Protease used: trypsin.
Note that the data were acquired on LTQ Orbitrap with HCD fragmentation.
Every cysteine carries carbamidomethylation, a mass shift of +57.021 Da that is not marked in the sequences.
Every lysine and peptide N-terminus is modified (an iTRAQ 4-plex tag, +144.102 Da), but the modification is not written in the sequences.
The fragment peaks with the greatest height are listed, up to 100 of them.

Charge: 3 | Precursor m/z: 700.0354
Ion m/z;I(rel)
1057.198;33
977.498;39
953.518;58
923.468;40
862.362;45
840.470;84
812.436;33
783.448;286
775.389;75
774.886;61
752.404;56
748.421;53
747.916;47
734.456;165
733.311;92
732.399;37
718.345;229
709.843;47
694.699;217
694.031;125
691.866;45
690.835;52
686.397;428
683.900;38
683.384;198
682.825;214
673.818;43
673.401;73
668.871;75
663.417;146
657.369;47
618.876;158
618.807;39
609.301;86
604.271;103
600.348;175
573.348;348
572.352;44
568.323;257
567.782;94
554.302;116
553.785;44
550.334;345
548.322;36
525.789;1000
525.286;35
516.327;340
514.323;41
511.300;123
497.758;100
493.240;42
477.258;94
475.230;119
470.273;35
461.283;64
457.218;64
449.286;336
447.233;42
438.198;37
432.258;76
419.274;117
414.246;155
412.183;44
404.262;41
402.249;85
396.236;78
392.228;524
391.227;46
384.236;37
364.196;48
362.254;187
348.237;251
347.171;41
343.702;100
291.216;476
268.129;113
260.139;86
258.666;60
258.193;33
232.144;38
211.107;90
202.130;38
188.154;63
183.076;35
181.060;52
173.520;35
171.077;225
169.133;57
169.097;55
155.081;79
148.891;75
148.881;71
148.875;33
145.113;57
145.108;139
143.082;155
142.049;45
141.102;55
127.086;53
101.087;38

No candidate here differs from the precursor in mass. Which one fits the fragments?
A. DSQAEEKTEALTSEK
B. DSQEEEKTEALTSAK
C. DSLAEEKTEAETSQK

Candidate B. Matching b and y ions: 5 for A, 20 for B and 4 for C.

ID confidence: 99%
Peak labels: y1 +K (291.216); y2 +A (362.254); y3 +S (449.286); y4 +T (550.334); y5 +L (663.417); y6 +A (734.456); y7^2 +E (432.258); y9^2 +KT (618.876); y11^2 +EE (747.916); y12^2 +E (812.436); b1 +D (260.139); b2 +S (347.171); b3 +Q (475.230); b4 +E (604.271); b5 +E (733.311); b6 +E (862.362); b7^2 +K (567.782); b9^2 +TE (682.825); b10^2 +A (718.345); b11^2 +L (774.886); b3-18 (457.218); b8-18^2 (609.301); b9-18^2 (673.818); a1 (232.144); a3 (447.233); parent-18^3 (694.031); tag ion (145.108); y11^2 13C (748.421); b11^2 13C (775.389)